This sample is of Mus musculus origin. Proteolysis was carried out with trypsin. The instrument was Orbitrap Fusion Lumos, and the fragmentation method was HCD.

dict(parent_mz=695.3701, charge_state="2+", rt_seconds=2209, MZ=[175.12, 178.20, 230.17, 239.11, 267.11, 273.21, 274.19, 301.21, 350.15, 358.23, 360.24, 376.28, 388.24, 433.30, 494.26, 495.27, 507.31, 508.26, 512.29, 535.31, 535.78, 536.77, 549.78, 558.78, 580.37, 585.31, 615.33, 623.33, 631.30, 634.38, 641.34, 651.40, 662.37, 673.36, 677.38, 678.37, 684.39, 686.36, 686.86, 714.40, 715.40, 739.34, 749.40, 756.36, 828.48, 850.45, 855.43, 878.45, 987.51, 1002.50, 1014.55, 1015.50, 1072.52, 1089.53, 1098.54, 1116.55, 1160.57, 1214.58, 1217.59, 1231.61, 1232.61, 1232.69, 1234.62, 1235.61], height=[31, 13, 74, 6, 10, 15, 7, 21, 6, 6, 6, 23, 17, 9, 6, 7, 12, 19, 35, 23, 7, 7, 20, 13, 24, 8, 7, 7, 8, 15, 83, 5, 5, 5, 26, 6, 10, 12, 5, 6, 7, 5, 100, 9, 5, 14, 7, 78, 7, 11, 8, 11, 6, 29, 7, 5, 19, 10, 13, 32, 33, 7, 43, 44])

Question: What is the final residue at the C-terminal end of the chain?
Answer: Arginine (R)

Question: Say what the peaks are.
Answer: 175.12: y1, 274.19: y2, 512.29: y4, 641.34: y5, 756.36: y6, 855.43: y7, 1002.50: y8, 1089.53: y9, 301.21: b1, 388.24: b2, 535.31: b3, 634.38: b4, 749.40: b5, 878.45: b6, 1015.50: b7, 508.26: b7++, 1116.55: b8, 558.78: b8++, 495.27: y4-NH3, 623.33: y5-H2O, 739.34: y6-NH3, 1098.54: b8-H2O, 549.78: b8-H2O++, 273.21: a1, 360.24: a2, 507.31: a3, 850.45: a6, 987.51: a7, 686.36: p-H2O++, 686.86: p-NH3++, 239.11: HT internal, 267.11: EH internal, 230.17: cleaved tag

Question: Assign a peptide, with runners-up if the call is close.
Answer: (+229.16)-ASFVDEHTVR (prob. 0.99)

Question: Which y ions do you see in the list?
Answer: y1, y2, y4, y5, y6, y7, y8 and y9.

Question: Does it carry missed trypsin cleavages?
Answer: Missed cleavages: none.

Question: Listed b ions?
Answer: b1, b2, b3, b4, b5, b6, b7 and b8.